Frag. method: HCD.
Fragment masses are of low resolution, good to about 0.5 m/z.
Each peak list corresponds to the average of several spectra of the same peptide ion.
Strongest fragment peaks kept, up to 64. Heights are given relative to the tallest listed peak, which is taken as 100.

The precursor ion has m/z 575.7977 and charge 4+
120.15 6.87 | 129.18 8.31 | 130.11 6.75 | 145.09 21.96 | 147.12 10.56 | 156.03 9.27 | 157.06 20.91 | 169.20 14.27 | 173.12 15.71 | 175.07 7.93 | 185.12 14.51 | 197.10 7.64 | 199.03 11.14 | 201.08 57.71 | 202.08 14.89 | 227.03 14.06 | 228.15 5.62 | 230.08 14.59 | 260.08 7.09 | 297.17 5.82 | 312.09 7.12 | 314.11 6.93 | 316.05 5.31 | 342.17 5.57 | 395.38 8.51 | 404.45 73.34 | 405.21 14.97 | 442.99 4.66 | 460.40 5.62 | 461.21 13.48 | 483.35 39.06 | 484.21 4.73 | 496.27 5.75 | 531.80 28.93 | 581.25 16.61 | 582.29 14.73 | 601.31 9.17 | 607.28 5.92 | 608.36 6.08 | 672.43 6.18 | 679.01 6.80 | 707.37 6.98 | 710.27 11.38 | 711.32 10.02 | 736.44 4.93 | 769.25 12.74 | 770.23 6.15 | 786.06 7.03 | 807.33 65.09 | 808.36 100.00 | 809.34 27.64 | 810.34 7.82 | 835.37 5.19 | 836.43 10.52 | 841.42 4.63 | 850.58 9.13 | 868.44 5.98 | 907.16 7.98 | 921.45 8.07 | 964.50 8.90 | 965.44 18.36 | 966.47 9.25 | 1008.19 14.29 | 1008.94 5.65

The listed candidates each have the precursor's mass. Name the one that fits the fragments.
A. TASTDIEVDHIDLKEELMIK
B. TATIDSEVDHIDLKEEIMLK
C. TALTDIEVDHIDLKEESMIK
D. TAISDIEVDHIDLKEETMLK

D, i.e. TAISDIEVDHIDLKEETMLK.

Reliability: 0.99
Ion assignments: 129.18 y1-H2O | 145.09 a2 | 147.12 y1 | 173.12 b2 | 260.08 y2 | 496.27 y8 2+ | 601.31 b6 | 679.01 y11 2+ | 710.27 y18 3+ | 736.44 y12 2+ | 786.06 y13 2+ | 850.58 y14 2+ | 907.16 y15 2+ | 964.50 y16 2+ | 1008.19 y17 2+